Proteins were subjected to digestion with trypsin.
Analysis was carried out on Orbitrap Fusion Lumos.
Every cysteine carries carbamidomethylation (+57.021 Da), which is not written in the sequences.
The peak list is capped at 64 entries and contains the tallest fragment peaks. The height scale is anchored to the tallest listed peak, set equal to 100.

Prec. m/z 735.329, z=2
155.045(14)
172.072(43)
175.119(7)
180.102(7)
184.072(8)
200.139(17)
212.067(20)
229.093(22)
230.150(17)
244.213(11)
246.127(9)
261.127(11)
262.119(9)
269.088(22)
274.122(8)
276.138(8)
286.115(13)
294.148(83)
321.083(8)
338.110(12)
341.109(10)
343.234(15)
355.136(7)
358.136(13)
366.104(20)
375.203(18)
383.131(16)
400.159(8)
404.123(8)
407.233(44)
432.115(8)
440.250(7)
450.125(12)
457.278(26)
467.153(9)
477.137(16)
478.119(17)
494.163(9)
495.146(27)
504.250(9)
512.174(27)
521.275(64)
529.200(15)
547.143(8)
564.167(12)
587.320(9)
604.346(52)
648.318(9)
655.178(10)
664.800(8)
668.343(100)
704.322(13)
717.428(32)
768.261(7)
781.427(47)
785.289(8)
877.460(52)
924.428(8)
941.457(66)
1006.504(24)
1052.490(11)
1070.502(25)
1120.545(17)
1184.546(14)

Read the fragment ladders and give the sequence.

The precursor, m/z 735.329 with charge state 2+, has neutral mass 1468.643 Da.

Reading the y ions from the C-terminus, with water plus a proton (19.018) as the start:
y2 294.148: +275.130 = possibly F + Q, or K + M(+15.99)
y3 407.233: +113.085 = L/I
y4 521.275: +114.042 = N
y5 668.343: +147.068 = F
y6 781.427: +113.084 = L/I
y7 941.457: +160.030 = C(+57.02)
y8 1070.502: +129.045 = E
y9 1184.546: +114.044 = N
Spacing between the final y ion and MH+: 285.10 = an open gap

Start at 1.007 (a proton) and follow the b series from the N-terminus:
b2 172.072: +171.065 = possibly G + N
b3 286.115: +114.043 = N
b4 400.159: +114.044 = N
b5 529.200: +129.041 = E

These singly charged ions give only part of the sequence: [171.065 Da]NNECLFNL[275.130 Da]. L = Leu or Ile.

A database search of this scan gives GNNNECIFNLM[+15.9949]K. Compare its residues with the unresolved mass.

171.065 = GN (calculated 171.064)
275.130 = M[+15.9949]K (calculated 275.130)
The whole peptide comes to 1468.644 Da, against 1468.643 measured.

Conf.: confident, 99%
Explained peaks: 155.045 b(2)-NH3; 172.072 b(2); 229.093 NN internal; 230.150 y(2)-CH4SO; 246.127 CI-CO internal; 261.127 LM[+15.9949] internal; 262.119 FN internal; 269.088 b(3)-NH3; 274.122 CI internal; 276.138 y(2)-H2O; 286.115 b(3); 294.148 y(2); 343.234 y(3)-CH4SO; 358.136 NNE internal; 375.203 IFN internal; 383.131 b(4)-NH3; 400.159 b(4); 404.123 NEC internal; 407.233 y(3); 457.278 y(4)-CH4SO; 504.250 y(4)-NH3; 512.174 b(5)-NH3; 521.275 y(4); 529.200 b(5); 604.346 y(5)-CH4SO; 668.343 y(5); 717.428 y(6)-CH4SO; 781.427 y(6); 785.289 b(7)-NH3; 877.460 y(7)-CH4SO; 924.428 y(7)-NH3; 941.457 y(7); 1006.504 y(8)-CH4SO; 1052.490 y(8)-H2O; 1070.502 y(8); 1120.545 y(9)-CH4SO; 1184.546 y(9)